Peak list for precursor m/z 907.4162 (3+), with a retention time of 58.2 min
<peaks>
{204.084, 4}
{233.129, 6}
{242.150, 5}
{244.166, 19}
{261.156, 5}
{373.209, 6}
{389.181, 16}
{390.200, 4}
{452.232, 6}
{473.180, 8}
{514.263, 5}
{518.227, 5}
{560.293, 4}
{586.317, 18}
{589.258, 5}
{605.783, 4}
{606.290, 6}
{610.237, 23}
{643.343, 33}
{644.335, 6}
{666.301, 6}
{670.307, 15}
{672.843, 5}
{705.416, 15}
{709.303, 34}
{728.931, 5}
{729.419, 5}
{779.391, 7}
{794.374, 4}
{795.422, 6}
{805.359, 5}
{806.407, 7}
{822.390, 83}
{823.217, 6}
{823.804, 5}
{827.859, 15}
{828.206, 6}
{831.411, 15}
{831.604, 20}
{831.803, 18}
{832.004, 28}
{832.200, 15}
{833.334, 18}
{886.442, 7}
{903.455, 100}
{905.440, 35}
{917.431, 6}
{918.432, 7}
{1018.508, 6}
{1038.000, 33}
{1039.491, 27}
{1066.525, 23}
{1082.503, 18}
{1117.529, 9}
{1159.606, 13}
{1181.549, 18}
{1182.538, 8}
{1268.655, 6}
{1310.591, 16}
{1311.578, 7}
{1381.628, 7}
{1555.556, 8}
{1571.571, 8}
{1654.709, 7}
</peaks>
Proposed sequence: (carb)-EYHHVLPYQEAEDYPYGPVENK
ID confidence: 99%
PTMs: carbamylation on the N-terminus
Molecular formula: C124H170N30O40
Precursor mass error: +2.8 ppm
Explained intensity: 54%
Backbone bonds with an ion: 16 of 21
Protein match: Nucleosome-remodeling factor subunit BPTF (BPTF, Q12830)
Organism: Homo sapiens
Residues the ladder does not order: E1-H3, P7-Y8, P18-V19, N21-K22
Explained peaks: 903.455 = y8, 822.390 = b6, 709.303 = b5, 643.343 = y6, 1066.525 = y9, 610.237 = b4, 1082.503 = b8, 586.317 = y5, 1181.549 = y10, 389.181 = internal PYQ, 1310.591 = y11, 827.859 = b13++, 670.307 = b10++, 473.180 = b3, 1654.709 = b13, 806.407 = y7, 1381.628 = y12, 886.442 = y8-NH3, 452.232 = y8++, 606.290 = b9++ 13C, 518.227 = internal PYQE, 261.156 = y2, 589.258 = internal PYQEA, 514.263 = internal PYGPV, 390.200 = y3, 605.783 = b9++

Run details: Origin (species): Homo sapiens. Sample details: strain: U2OS; treatment: hydroxyurea; time: 24 h; extract: His10-SUMO-2 conjugate purification (denaturing). Proteins were proteolysed with trypsin. Acquired with HCD fragmentation.